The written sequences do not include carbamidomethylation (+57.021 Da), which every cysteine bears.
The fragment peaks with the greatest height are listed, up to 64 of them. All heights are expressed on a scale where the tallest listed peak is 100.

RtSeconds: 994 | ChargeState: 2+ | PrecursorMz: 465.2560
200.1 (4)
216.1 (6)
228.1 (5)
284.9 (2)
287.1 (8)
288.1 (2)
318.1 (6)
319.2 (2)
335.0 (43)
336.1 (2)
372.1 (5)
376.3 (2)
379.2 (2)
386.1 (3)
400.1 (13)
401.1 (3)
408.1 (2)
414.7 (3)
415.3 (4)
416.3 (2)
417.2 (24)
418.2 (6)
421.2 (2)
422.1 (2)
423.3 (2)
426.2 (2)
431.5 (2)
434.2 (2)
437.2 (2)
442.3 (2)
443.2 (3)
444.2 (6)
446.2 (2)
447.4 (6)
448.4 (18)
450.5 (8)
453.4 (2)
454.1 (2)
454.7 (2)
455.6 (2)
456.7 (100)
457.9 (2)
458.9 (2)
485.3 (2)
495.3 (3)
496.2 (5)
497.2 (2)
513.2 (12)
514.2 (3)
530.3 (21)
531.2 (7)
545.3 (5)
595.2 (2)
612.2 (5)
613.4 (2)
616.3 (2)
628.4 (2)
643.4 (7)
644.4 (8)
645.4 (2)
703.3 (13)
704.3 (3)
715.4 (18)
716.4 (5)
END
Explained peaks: 318.1 = y3, 417.2 = y4, 530.3 = y5, 643.4 = y6, 287.1 = b3, 400.1 = b4, 513.2 = b5, 612.2 = b6, 495.3 = b5-H2O, 496.2 = b5-NH3, 595.2 = b6-NH3, 372.1 = a4, 401.1 = b4 M+1, 418.2 = y4 M+1, 497.2 = b5-NH3 M+1, 514.2 = b5 M+1, 531.2 = y5 M+1, 613.4 = b6 M+1
Assignment: DGNLIVNGK 0.99
Error: -0.4 ppm
Explained intensity: 30%
Residues whose order the peaks leave open: D1-N3, N7-K9

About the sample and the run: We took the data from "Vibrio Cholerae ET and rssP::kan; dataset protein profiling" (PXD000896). The sample was obtained from Vibrio cholerae. Sample details: strain: N16961 (El Tor O1); material: culture supernatant; genotype: wild type; medium: LB broth; fraction: gel segment 10. The digesting enzyme was trypsin. Instrument: LTQ Orbitrap Velos. Fragment tolerance: 0.5 m/z.